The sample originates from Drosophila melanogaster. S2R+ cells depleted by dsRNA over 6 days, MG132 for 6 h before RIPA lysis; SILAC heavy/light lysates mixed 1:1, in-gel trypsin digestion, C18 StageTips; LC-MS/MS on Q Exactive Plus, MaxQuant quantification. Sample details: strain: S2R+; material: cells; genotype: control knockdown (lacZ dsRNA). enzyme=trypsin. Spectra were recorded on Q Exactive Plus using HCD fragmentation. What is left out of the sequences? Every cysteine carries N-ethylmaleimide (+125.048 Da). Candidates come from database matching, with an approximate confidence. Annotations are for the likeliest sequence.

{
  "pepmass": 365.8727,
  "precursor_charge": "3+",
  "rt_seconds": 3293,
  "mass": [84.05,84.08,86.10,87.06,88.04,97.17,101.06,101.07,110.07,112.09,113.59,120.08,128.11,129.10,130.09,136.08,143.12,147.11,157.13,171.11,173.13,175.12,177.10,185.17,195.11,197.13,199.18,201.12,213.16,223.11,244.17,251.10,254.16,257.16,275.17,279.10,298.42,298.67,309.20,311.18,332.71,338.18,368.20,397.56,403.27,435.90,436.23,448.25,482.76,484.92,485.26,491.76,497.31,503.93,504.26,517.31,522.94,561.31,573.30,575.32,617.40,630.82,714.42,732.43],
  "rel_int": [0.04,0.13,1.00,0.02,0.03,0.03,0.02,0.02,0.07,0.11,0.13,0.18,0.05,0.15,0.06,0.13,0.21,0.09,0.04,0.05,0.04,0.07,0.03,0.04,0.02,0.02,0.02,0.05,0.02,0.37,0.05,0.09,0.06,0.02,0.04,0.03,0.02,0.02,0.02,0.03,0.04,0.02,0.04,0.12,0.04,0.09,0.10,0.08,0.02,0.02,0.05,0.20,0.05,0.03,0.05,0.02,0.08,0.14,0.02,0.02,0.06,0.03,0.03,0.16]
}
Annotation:
y1 +K	147.11
y2 +Q	275.17
y3 +K	403.27
y5 +TI	617.40
y5^2	309.20
y6 +D	732.43
y7^2 +Y	448.25
y8^2 +S	491.76
b2 +IS	201.12
y1-18	129.10
y1-17	130.09
y2-18	257.16
y6-18	714.42
y8-18^2	482.76
a2	173.13
immonium Q-17	84.05
immonium K-17	84.08
immonium L/I	86.10
immonium D	88.04
immonium Q	101.07
immonium Y	136.08
Peptide: ISYDTIKQK
Confidence: near certain, 99%
Next best: -
Elemental formula: C49H82N12O16 | Calculated monoisotopic mass: 1094.5972 Da | Precursor mass error: -0.8 ppm | Explained intensity: 47% | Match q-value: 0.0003 | Neutral mass: 1094.596 Da